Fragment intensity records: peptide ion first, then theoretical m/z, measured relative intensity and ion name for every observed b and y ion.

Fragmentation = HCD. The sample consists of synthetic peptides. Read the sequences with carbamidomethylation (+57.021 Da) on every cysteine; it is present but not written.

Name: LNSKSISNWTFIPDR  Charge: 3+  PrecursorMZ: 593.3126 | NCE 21
[175.119]=4 = y1
[194.103]=4 = y3(2+)
[228.134]=10 = b2
[324.179]=5 = y5(2+)
[374.703]=10 = y6(2+)
[387.199]=58 = y3
[422.730]=3 = b8(2+)
[467.743]=9 = y7(2+)
[500.283]=34 = y4
[515.769]=27 = b9(2+)
[566.293]=30 = b10(2+)
[639.828]=6 = b11(2+)
[647.351]=100 = y5
[748.399]=50 = y6
[775.902]=12 = y13(2+)
[832.923]=12 = y14(2+)
[844.452]=21 = b8
[1030.532]=11 = b9

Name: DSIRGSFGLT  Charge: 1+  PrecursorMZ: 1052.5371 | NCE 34
[120.066]=1 = y1
[203.066]=5 = b2
[233.150]=3 = y2
[290.171]=1 = y3
[316.150]=6 = b3
[437.239]=4 = y4
[472.251]=48 = b4
[529.273]=7 = b5
[616.305]=6 = b6
[737.394]=6 = y7
[763.373]=4 = b7
[820.395]=12 = b8
[850.478]=5 = y8
[933.479]=23 = b9
[937.510]=100 = y9

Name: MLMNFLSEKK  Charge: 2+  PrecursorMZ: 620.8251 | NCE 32
[147.113]=9 = y1
[245.132]=63 = b2
[275.208]=19 = y2
[376.172]=5 = b3
[404.250]=5 = y3
[433.243]=3 = y7(2+)
[490.215]=4 = b4
[491.282]=23 = y4
[498.763]=18 = y8(2+)
[555.305]=16 = y9(2+)
[604.366]=21 = y5
[637.284]=3 = b5
[751.435]=25 = y6
[865.478]=53 = y7
[996.518]=100 = y8
[1109.602]=20 = y9

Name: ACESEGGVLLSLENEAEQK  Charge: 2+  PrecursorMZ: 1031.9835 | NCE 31
[147.113]=7 = y1
[232.075]=44 = b2
[275.171]=14 = y2
[361.118]=27 = b3
[404.214]=14 = y3
[448.150]=11 = b4
[475.251]=31 = y4
[577.192]=8 = b5
[604.294]=12 = y5
[634.214]=3 = b6
[691.235]=12 = b7
[718.337]=30 = y6
[790.304]=19 = b8
[847.379]=30 = y7
[903.388]=14 = b9
[960.463]=28 = y8
[996.465]=3 = y18(2+)
[1016.472]=8 = b10
[1047.495]=100 = y9
[1103.504]=3 = b11
[1160.579]=64 = y10
[1273.663]=74 = y11
[1372.732]=16 = y12
[1429.753]=17 = y13
[1486.775]=42 = y14
[1615.817]=9 = y15
[1702.849]=10 = y16
[1831.892]=3 = y17

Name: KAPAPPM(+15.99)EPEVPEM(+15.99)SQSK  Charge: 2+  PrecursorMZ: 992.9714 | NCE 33
[147.113]=6 = y1
[200.139]=7 = b2
[234.145]=24 = y2
[297.192]=4 = b3
[362.203]=6 = y3
[368.229]=25 = b4
[449.235]=20 = y4
[465.282]=3 = b5
[574.269]=3 = y10(2+)
[596.271]=12 = y5
[709.370]=2 = b7
[725.313]=2 = y6
[760.834]=9 = y13(2+)
[768.857]=11 = b14(2+)
[809.360]=100 = y14(2+)
[822.366]=70 = y7
[838.413]=9 = b8
[844.879]=2 = y15(2+)
[893.405]=9 = y16(2+)
[921.435]=9 = y8
[1064.508]=6 = b10
[1147.530]=34 = y10
[1163.577]=25 = b11
[1276.573]=6 = y11
[1389.672]=2 = b13
[1520.661]=7 = y13
[1536.707]=2 = b14
[1617.714]=9 = y14
[1623.739]=1 = b15
[1688.751]=3 = y15

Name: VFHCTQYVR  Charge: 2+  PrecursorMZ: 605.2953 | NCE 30
[175.119]=7 = y1
[384.203]=19 = b3
[437.251]=2 = y3
[482.227]=100 = y7(2+)
[555.761]=21 = y8(2+)
[565.309]=3 = y4
[666.357]=16 = y5
[826.388]=57 = y6
[963.447]=26 = y7
[1110.515]=3 = y8